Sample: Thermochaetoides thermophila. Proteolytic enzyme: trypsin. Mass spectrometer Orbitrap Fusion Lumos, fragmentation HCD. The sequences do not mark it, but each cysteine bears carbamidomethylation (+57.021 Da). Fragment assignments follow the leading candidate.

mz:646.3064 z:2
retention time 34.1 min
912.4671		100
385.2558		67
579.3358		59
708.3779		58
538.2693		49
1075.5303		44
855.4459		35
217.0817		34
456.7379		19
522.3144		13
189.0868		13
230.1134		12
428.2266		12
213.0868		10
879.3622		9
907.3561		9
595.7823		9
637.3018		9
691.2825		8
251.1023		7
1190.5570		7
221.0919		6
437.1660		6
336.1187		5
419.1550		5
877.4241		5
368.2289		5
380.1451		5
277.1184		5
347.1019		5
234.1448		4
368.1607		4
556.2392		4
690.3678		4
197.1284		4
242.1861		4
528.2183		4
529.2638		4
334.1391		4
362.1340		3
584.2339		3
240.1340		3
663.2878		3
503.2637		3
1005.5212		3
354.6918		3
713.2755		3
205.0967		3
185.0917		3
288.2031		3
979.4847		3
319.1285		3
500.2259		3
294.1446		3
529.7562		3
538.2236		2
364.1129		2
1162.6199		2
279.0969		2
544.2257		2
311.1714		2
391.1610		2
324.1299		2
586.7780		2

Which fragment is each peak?
288.2031: y2 +LR
385.2558: y3 +P
522.3144: y4 +H
579.3358: y5 +G
708.3779: y6 +E
354.6918: y6^2
855.4459: y7 +F
428.2266: y7^2
912.4671: y8 +G
456.7379: y8^2
1075.5303: y9 +Y
538.2693: y9^2
1190.5570: y10 +D
595.7823: y10^2
217.0817: b2 +TD
380.1451: b3 +Y
437.1660: b4 +G
584.2339: b5 +F
713.2755: b6 +E
907.3561: b8 +GH
368.2289: y3-NH3
690.3678: y6-H2O
529.2638: y9-H2O^2
529.7562: y9-NH3^2
586.7780: y10-H2O^2
362.1340: b3-H2O
419.1550: b4-H2O
189.0868: a2
556.2392: a5
879.3622: a8
637.3018: precursor-H2O^2
205.0967: internal-GF
221.0919: internal-YG
251.1023: internal-DY-CO
277.1184: internal-FE
279.0969: internal-DY
324.1299: internal-EGH
334.1391: internal-GFE
336.1187: internal-DYG
368.1607: internal-YGF
391.1610: internal-GFEG

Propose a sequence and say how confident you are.
TDYGFEGHPLR
Estimated probability: 99%

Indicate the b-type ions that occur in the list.
b2, b3, b4, b5, b6 and b8.